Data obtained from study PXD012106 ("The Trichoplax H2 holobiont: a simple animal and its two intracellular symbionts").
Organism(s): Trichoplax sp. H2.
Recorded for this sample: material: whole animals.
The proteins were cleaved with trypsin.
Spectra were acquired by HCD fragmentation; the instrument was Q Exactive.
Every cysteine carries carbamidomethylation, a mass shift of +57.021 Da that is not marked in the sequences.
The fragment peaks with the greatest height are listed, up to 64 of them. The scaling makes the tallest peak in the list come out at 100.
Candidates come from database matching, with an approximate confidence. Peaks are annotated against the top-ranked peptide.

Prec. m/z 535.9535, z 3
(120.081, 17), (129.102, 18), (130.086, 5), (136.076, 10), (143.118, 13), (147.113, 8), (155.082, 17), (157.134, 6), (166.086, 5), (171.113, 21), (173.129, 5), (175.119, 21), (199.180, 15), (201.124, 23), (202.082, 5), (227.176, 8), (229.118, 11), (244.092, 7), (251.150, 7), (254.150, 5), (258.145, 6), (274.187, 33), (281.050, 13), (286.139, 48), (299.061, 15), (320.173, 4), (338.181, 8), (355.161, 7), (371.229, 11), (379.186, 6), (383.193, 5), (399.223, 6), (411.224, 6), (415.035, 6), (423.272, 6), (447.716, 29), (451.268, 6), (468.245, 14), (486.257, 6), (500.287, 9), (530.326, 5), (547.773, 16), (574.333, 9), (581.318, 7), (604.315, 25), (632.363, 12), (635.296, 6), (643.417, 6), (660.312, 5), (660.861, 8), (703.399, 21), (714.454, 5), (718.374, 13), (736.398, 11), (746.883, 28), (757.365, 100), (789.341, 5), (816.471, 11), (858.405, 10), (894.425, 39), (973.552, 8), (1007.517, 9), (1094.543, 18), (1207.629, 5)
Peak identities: a2 (143.118), b2 (171.113), internal IS-CO (173.129), y1 (175.119), internal II-CO (199.180), internal IS (201.124), internal II (227.176), internal DI (229.118), internal IH (251.150), a3 (258.145), y2 (274.187), b3 (286.139), internal SIH-H2O (320.173), internal SIH (338.181), a4 (371.229), y6^2 (379.186), b4 (399.223), y7^2 (447.716), internal ISIH (451.268), y4 (500.287), y9^2 (547.773), y10^2 (604.315), y5 (660.312), y11^2 (660.861), y12^2 (718.374), y13^2 (746.883), y6 (757.365), y7 (894.425), y8 (1007.517), y9 (1094.543), y10 (1207.629)
Best hit: IGDIISIHPCPEVR
Confidence in the match: 0.99
Also possible: none
Mods: only the fixed ones
Share of listed intensity explained: 65%
Cleavages seen: 12 of 13
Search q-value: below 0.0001
Observed mass: 1604.839 Da
Order not shown by the fragments: P11-E12